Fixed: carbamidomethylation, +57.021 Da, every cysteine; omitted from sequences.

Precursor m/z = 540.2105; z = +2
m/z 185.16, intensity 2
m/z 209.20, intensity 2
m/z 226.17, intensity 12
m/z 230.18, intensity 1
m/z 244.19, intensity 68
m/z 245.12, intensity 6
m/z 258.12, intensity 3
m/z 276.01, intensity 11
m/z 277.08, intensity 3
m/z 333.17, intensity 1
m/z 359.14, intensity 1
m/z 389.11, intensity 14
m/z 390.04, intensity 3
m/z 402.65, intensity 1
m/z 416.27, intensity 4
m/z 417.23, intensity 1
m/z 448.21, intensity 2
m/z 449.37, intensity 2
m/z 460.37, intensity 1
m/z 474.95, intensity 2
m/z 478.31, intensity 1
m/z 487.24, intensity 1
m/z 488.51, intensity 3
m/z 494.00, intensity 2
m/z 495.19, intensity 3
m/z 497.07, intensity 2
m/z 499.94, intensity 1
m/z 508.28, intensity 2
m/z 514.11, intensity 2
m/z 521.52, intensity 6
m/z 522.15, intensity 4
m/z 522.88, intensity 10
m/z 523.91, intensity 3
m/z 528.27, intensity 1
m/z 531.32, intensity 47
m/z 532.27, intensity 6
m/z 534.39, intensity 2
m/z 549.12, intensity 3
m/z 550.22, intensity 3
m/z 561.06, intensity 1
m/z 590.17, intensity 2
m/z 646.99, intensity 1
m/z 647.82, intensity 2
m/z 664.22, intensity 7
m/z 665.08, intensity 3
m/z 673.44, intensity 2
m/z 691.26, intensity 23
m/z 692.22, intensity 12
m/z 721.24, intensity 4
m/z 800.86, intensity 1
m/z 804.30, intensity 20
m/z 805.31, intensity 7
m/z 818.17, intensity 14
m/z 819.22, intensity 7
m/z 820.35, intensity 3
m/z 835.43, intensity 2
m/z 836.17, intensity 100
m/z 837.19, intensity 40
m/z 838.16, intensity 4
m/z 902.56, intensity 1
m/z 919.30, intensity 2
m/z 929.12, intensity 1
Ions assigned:
y(2): 244.19
y(4): 416.27
y(6): 691.26
y(7): 804.30
b(2): 276.01
b(3): 389.11
b(4): 549.12
b(5): 664.22
b(6): 721.24
b(7): 836.17
y(2)-H2O: 226.17
b(2)-H2O: 258.12
b(7)-H2O: 818.17
b(3)+i: 390.04
y(4)+i: 417.23
b(5)+i: 665.08
y(6)+i: 692.22
y(7)+i: 805.31
b(7)-H2O+i: 819.22
b(7)+i: 837.19
Candidate: CDLCDGDPK 99%
Error: +0.5 ppm | Share of listed intensity explained: 71% | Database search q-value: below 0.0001

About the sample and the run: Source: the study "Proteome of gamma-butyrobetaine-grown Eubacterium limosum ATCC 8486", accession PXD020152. Origin (species): Eubacterium limosum. Experimental condition: strain: ATCC 8486; genome: CP019962.1; material: cells; treatment: gamma-butyrobetaine as growth substrate; dose: 50 mM; medium: defined anaerobic low salt medium. The peptides come from proteins digested with trypsin. The experiment used Orbitrap Fusion as its mass spectrometer. Low-resolution MS/MS; allow 0.5 m/z on fragment masses.